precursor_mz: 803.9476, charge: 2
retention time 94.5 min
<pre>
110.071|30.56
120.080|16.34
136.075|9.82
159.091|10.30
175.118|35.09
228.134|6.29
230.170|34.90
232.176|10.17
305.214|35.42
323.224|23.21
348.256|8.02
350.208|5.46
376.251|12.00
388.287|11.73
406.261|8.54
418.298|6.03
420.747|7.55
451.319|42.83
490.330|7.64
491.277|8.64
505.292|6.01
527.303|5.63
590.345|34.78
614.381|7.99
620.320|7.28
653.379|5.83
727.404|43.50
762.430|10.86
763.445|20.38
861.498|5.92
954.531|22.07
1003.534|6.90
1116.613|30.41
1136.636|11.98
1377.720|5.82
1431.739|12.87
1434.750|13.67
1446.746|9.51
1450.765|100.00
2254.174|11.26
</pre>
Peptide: [TMTpro]-ADLSAVQSWVAR
Probability: 99%
Theoretical neutral mass: 1605.8799 Da
Mass error: +0.4 ppm
Bonds covered: 6 of 11
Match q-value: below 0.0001
From protein: Pentraxin-related protein PTX3 (Ptx3, P48759)
Location: 161-172
Organism: Mus musculus
Observed mass: 1605.881 Da
Stretches of unproven order: S4-A5, Q7-A11
Identified fragments:
<pre>
110.071|30.56 <n/a>
120.080|16.34 <n/a>
136.075|9.82 <n/a>
159.091|10.30 <Imm-W>
175.118|35.09 <y1>
228.134|6.29 <n/a>
230.170|34.90 <n/a>
232.176|10.17 <n/a>
305.214|35.42 <intact tag>
323.224|23.21 <n/a>
348.256|8.02 <a1>
350.208|5.46 <n/a>
376.251|12.00 <b1>
388.287|11.73 <n/a>
406.261|8.54 <n/a>
418.298|6.03 <n/a>
420.747|7.55 <n/a>
451.319|42.83 <n/a>
490.330|7.64 <n/a>
491.277|8.64 <b2>
505.292|6.01 <n/a>
527.303|5.63 <n/a>
590.345|34.78 <n/a>
614.381|7.99 <n/a>
620.320|7.28 <n/a>
653.379|5.83 <n/a>
727.404|43.50 <n/a>
762.430|10.86 <b5>
763.445|20.38 <n/a>
861.498|5.92 <b6>
954.531|22.07 <n/a>
1003.534|6.90 <y9>
1116.613|30.41 <y10>
1136.636|11.98 <n/a>
1377.720|5.82 <n/a>
1431.739|12.87 <n/a>
1434.750|13.67 <n/a>
1446.746|9.51 <n/a>
1450.765|100.00 <n/a>
2254.174|11.26 <n/a>
</pre>

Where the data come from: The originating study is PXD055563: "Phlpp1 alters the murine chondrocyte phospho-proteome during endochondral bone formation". Source organism: Mus musculus. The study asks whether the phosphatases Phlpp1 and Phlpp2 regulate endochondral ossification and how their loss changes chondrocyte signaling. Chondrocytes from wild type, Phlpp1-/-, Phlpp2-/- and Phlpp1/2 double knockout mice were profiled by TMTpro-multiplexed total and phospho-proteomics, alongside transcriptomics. The sample: material: chondrocytes; extract: total protein (unenriched); fraction: 09. Digestion of the proteins employed trypsin. The measurements were made on Orbitrap Fusion Lumos.